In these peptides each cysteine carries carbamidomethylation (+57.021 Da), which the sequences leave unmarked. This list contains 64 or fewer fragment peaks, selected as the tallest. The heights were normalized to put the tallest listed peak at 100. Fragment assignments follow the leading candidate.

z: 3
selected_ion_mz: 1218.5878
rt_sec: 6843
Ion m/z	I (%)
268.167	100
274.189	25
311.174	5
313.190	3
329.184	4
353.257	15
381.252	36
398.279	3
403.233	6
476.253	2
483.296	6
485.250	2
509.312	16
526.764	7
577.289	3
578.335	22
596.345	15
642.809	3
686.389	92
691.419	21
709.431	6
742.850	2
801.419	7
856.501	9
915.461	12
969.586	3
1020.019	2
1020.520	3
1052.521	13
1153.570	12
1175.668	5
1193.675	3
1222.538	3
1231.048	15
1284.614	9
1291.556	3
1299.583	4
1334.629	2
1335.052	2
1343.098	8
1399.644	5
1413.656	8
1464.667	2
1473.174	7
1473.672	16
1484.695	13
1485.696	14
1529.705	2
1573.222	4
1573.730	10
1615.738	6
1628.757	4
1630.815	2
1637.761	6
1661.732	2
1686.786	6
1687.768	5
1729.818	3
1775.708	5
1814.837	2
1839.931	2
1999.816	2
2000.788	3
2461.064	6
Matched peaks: 274.189 y2+ +VR, 403.233 y3+ +E, 686.389 y6+ +PSV, 801.419 y7+ +D, 915.461 y8+ +N, 1052.521 y9+ +H, 526.764 y9++, 1153.570 y10+ +T, 577.289 y10++, 1284.614 y11+ +M, 642.809 y11++, 1413.656 y12+ +E, 1484.695 y13+ +A, 742.850 y13++, 1615.738 y14+ +M, 1686.786 y15+ +A, 1814.837 y16+ +Q, 2461.064 y22+, 1231.048 y22++, 1299.583 y23++ +H, 1343.098 y24++ +S, 1399.644 y25++ +I, 1473.174 y26++ +F, 1529.705 y27++ +I, 1573.222 y28++ +S, 268.167 b3+ +(+26)-VAA, 381.252 b4+ +I, 509.312 b5+ +Q, 596.345 b6+ +S, 709.431 b7+ +I, 856.501 b8+ +F, 969.586 b9+ +I, 1193.675 b11+ +SH, 1839.931 b17+, 1020.019 b19++ +QA, 1222.538 y22-NH3++, 1464.667 y26-NH3++, 1628.757 y29-NH3++, 578.335 b6-H2O+, 691.419 b7-H2O+, 1175.668 b11-H2O+, 353.257 a4+, 311.174 int. IQS-H2O, 313.190 int. AIQ, 329.184 int. IQS, 476.253 int. QSIF, 1020.520 b19++ M+1, 1473.672 y26++ M+1, 1485.696 y13+ M+1, 1573.730 y28++ M+1
Match: (+26)-VAAIQSIFISHPTGEMMQAMAEMTHNDPSVEVR
Est. probability: 90%
PTMs: an acetaldehyde adduct on the N-terminus; Monoisotopic mass: 3652.7146 Da; Intensity explained: 93%; Bond coverage: 22 of 32; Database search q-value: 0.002; Neutral mass: 3652.742 Da

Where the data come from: The sample derives from Bombyx mori. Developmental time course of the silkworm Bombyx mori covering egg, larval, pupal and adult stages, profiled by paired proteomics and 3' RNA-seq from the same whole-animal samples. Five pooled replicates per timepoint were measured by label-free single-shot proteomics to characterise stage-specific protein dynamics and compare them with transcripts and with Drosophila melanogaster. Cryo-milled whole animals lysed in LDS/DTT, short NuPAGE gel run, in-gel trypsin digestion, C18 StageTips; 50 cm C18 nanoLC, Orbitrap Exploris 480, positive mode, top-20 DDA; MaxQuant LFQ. The proteins were cleaved with trypsin. Setup: Orbitrap Exploris 480, HCD.